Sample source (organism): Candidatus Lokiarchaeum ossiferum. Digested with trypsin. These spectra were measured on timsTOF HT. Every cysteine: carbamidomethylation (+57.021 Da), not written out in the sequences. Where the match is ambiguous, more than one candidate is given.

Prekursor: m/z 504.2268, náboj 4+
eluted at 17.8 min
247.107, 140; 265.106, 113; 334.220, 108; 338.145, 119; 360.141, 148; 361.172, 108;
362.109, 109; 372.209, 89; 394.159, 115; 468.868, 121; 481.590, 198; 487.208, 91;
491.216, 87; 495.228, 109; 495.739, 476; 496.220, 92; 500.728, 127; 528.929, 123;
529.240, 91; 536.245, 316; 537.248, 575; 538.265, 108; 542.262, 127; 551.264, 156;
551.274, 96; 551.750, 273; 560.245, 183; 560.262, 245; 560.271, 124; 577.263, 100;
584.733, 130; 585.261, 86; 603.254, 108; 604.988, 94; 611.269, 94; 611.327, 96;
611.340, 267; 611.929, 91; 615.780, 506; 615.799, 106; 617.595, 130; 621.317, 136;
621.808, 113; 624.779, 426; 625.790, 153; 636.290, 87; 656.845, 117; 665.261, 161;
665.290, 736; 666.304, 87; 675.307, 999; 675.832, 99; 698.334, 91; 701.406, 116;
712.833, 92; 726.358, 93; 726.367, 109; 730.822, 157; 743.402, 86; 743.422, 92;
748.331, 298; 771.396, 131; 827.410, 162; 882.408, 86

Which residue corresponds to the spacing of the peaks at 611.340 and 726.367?
Measured gap 115.027 versus residue mass 115.027: a match to aspartate (D).

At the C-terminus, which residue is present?
Lysine (K).

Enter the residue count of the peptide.
Number of residues: 16.

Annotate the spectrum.
611.340 (y5); 726.367 (y6); 827.410 (y7); 495.739 (y8++); 560.262 (y9++); 624.779 (y10++); 675.307 (y11++); 536.245 (b4); 665.290 (b5); 585.261 (b14+++); 551.264 (y9-H2O++); 551.750 (y9-NH3++); 615.780 (y10-H2O++); 666.304 (y11-H2O++); 730.822 (y12-H2O++); 748.331 (b6-H2O); 360.141 (internal ETE); 394.159 (internal TYE)

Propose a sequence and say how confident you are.
DRTYETEEYTDHRGNK
Confidence: 99%

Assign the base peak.
Ion: y11++. m/z: 675.307. Corresponds to the last 11 residues (TEEYTDHRGNK), charge 2+.